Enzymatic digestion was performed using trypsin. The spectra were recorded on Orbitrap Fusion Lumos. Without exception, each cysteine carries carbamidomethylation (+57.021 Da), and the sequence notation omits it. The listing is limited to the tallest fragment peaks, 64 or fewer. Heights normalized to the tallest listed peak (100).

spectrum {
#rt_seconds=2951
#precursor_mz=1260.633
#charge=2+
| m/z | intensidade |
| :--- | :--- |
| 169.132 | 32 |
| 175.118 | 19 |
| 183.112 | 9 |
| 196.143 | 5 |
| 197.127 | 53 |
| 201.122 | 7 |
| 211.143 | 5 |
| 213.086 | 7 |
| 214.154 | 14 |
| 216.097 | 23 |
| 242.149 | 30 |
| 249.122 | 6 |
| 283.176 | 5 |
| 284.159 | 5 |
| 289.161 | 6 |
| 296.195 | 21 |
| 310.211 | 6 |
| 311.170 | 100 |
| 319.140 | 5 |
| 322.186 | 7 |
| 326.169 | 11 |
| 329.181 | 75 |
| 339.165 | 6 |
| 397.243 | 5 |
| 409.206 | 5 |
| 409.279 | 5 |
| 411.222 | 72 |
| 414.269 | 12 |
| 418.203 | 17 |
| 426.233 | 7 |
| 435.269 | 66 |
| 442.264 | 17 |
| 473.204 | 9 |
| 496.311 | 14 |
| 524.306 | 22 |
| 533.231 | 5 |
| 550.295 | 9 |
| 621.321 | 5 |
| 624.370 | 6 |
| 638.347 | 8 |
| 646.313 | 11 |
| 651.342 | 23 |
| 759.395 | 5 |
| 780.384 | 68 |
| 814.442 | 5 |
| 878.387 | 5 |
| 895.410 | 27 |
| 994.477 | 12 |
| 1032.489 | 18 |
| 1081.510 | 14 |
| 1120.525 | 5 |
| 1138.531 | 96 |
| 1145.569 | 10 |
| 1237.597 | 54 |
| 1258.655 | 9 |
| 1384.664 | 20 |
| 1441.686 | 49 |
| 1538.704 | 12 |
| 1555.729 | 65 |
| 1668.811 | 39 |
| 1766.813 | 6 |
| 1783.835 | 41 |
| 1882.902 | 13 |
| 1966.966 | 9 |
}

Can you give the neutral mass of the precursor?
Applying (m/z − 1.00728) × 2 yields 2519.251 Da.

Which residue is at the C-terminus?
Arginine, i.e. R.

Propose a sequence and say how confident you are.
- ISQIPVVDINGFVGSVDETDLFR - fairly confident

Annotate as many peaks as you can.
- 311.170: b3-H2O+
- 1138.531: y10+
- 329.181: b3+
- 411.222: internal PVVD
- 780.384: y6+
- 435.269: y3+
- 1555.729: y14+
- 1237.597: y11+
- 197.127: internal PV
- 1441.686: y13+
- 1783.835: y16+
- 1668.811: y15+
- 169.132: internal PV-CO
- 242.149: internal QI
- 895.410: y7+
- 216.097: internal SQ
- 651.342: y5+
- 524.306: internal PVVDI
- 296.195: internal PVV
- 1384.664: y12+
- 175.118: y1+
- 418.203: internal NGFV
- 442.264: b4+
- 1081.510: y9+
- 214.154: internal QI-CO
- 1882.902: y17+
- 414.269: a4+
- 994.477: y8+
- 1538.704: y14-NH3+
- 183.112: b2-H2O+
- 550.295: y4+
- 638.347: internal PVVDIN
- 201.122: b2+
- 426.233: internal SQIP
- 322.186: y2+
- 310.211: internal IPV
- 1766.813: y16-NH3+
- 409.279: internal IPVV
- 211.143: internal IP
- 1120.525: y10-H2O+
- 878.387: y7-NH3+
- 319.140: internal NGF

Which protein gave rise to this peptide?
Cystathionine beta-synthase (Fjoh_1927, A5FIK4), residues 365 to 387.

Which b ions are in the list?
b2, b3 and b4.